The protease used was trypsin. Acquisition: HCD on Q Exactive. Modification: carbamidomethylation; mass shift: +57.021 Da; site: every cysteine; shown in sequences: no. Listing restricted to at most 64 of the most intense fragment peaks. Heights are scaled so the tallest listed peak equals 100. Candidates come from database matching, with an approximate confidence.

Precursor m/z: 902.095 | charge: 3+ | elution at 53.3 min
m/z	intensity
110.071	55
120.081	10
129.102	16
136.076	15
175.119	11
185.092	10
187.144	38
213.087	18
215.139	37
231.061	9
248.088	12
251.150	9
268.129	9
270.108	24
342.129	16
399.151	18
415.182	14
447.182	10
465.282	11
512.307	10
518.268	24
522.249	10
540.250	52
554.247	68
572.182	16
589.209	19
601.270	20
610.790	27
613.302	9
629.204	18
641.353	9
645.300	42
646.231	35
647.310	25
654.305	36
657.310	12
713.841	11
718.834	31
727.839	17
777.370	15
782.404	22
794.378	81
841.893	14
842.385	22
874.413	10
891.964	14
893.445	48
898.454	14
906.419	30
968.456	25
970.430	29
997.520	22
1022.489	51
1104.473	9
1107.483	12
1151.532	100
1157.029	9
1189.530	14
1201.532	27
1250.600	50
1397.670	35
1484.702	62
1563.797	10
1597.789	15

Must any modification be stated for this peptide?
Modified: yes (oxidation on M6).

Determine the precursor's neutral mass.
Mass (neutral) 2703.263 Da, computed as (m/z − 1.00728) × 3.

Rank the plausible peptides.
TLLHDM[Oxidation]DAGHLSFVEEVFENQTR
Confidence: 0.99

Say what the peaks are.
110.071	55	imm. H
120.081	10	imm. F
129.102	16	unassigned
136.076	15	unassigned
175.119	11	y1
185.092	10	unassigned
187.144	38	a2
213.087	18	unassigned
215.139	37	b2
231.061	9	unassigned
248.088	12	unassigned
251.150	9	LH internal
268.129	9	unassigned
270.108	24	unassigned
342.129	16	unassigned
399.151	18	unassigned
415.182	14	unassigned
447.182	10	unassigned
465.282	11	b4
512.307	10	unassigned
518.268	24	y4
522.249	10	unassigned
540.250	52	unassigned
554.247	68	b10^2
572.182	16	unassigned
589.209	19	unassigned
601.270	20	unassigned
610.790	27	b11^2
613.302	9	unassigned
629.204	18	unassigned
641.353	9	unassigned
645.300	42	b12-H2O^2
646.231	35	unassigned
647.310	25	y5
654.305	36	b12^2
657.310	12	unassigned
713.841	11	unassigned
718.834	31	b13-H2O^2
727.839	17	b13^2
777.370	15	b14^2
782.404	22	unassigned
794.378	81	y6
841.893	14	b15^2
842.385	22	unassigned
874.413	10	unassigned
891.964	14	unassigned
893.445	48	y7
898.454	14	unassigned
906.419	30	b16^2
968.456	25	unassigned
970.430	29	b9
997.520	22	unassigned
1022.489	51	y8
1104.473	9	unassigned
1107.483	12	b10
1151.532	100	y9
1157.029	9	unassigned
1189.530	14	unassigned
1201.532	27	unassigned
1250.600	50	y10
1397.670	35	y11
1484.702	62	y12
1563.797	10	unassigned
1597.789	15	y13

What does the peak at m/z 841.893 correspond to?
m/z 841.893 is b15^2: the first 15 residues (TLLHDMDAGHLSFVE), charge 2+.